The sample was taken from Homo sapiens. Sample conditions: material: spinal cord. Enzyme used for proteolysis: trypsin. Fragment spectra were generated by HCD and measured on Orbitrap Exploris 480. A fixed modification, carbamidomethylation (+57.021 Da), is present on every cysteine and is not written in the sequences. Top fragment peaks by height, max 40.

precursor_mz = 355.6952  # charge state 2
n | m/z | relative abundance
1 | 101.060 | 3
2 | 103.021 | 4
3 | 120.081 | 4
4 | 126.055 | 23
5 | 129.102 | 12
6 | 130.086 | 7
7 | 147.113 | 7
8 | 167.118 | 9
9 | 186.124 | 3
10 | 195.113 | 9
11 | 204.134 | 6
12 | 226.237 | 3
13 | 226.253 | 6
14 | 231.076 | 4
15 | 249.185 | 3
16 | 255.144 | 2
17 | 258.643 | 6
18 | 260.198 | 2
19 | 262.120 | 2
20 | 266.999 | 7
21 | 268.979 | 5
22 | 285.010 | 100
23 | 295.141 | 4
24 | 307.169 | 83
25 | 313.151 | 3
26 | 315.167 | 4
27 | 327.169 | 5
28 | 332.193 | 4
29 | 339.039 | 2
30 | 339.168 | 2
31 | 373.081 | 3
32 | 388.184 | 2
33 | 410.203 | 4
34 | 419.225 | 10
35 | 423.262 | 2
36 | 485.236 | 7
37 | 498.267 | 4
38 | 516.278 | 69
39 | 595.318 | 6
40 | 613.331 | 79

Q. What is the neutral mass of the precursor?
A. With 1.00728 as the proton mass, (m/z − 1.00728) × 2 = 709.376 Da.

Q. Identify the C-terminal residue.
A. K, lysine.

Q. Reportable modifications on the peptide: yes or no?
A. No reportable modification.

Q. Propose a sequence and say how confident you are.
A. {"PPPSQGK": "99%"}

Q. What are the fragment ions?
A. y1 (147.113), y2 (204.134), y3 (332.193), y4 (419.225), y5 (516.278), y5^2 (258.643), y6 (613.331), y6^2 (307.169), b2 (195.113), y1-18 (129.102), y1-17 (130.086), y2-18 (186.124), y3-17 (315.167), y5-18 (498.267), y6-18 (595.318), a2 (167.118), int PSQ-18 (295.141), int PSQ (313.151), int PPSQ (410.203)

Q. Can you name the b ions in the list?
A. b2.